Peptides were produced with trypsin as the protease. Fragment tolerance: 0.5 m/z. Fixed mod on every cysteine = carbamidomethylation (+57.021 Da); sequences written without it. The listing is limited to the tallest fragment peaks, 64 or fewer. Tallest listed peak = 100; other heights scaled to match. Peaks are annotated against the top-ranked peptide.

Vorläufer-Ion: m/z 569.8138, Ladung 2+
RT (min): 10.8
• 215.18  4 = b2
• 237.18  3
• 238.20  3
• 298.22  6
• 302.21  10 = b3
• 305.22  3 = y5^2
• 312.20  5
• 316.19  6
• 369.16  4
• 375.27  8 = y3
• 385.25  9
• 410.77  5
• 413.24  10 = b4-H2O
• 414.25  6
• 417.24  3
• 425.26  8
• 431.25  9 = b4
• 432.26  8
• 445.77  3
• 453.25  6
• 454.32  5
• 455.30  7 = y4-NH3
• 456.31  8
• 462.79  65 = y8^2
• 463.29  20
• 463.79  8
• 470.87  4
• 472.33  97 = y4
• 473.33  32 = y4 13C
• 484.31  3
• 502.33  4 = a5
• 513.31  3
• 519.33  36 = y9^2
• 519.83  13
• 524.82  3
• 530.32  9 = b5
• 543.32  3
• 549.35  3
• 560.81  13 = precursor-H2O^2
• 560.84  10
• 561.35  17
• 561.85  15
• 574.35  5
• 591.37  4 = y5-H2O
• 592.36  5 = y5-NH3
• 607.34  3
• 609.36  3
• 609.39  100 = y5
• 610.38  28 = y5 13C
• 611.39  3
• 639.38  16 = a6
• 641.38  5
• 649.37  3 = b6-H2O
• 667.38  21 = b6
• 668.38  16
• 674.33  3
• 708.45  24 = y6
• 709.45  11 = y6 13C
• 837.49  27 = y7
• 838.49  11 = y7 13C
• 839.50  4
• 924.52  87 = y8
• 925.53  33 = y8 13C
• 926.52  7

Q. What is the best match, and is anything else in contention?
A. TLSEVHPSLR, probability 99%

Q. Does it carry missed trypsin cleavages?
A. It has none.

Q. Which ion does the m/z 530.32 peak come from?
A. m/z 530.32 is identified as b5, representing the first 5 residues (TLSEV), charge 1+.

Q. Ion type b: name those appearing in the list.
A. b2, b3, b4, b5 and b6.

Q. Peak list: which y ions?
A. y3, y4, y5, y6, y7, y8 and y9.